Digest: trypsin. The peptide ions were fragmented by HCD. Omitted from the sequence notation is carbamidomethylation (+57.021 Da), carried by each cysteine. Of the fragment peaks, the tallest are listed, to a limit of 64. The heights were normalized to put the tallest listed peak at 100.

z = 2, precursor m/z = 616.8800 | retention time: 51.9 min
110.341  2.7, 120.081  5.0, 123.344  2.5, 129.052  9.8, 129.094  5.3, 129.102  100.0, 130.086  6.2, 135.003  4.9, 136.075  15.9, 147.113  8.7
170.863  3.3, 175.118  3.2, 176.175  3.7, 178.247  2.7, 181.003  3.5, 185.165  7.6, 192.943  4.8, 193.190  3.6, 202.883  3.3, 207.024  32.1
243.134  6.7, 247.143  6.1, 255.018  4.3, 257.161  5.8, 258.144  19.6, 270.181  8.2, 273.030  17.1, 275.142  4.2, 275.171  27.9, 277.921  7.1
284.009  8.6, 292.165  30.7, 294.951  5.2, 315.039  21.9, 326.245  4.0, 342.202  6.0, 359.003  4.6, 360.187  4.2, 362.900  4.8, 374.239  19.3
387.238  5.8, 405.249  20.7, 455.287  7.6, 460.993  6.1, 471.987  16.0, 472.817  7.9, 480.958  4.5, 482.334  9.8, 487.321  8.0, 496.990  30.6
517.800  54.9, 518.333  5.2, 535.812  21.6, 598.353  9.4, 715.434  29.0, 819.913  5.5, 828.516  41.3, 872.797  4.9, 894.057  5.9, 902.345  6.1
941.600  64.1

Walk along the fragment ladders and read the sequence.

Precursor (2+) at m/z 616.8800: neutral mass 1231.745 Da.

y ladder from the C-terminus, baseline water + proton = 19.018:
y1 147.113: +128.095 = K
y2 275.171: +128.058 = Q
y3 374.239: +99.068 = V
y4 487.321: +113.082 = L/I
y6 715.434: +228.113 = possibly D + L/I, or E + V, or M + P (order not shown)
y7 828.516: +113.082 = L/I
y8 941.600: +113.084 = L/I
Remaining mass between the last y ion and MH+: 291.15 = possibly K + Y (order not shown)

The b ladder begins at 1.007 (a proton) and is read from the N-terminus:
b2 292.165: +291.158 = possibly K + Y (order not shown)
b3 405.249: +113.084 = L/I
b4 518.333: +113.084 = L/I

The steps fix [291.158]LL[228.113]LVQK, where a mass stands for residues that they leave open. I and L are not distinguished.

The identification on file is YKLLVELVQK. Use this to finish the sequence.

Gap 291.158 -> YK (291.158)
Gap 228.113 -> VE (228.111)
Peptide mass: 1231.754 Da (calculated).

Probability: 0.90
Peak labels: 147.113 y1, 275.171 y2, 374.239 y3, 487.321 y4, 715.434 y6, 828.516 y7, 941.600 y8, 292.165 b2, 405.249 b3, 518.333 b4, 129.102 y1-H2O, 130.086 y1-NH3, 257.161 y2-H2O, 258.144 y2-NH3, 598.353 y5-H2O, 387.238 b3-H2O, 326.245 int LLV, 342.202 int LVE, 455.287 int LLVE, 136.075 imm(Y)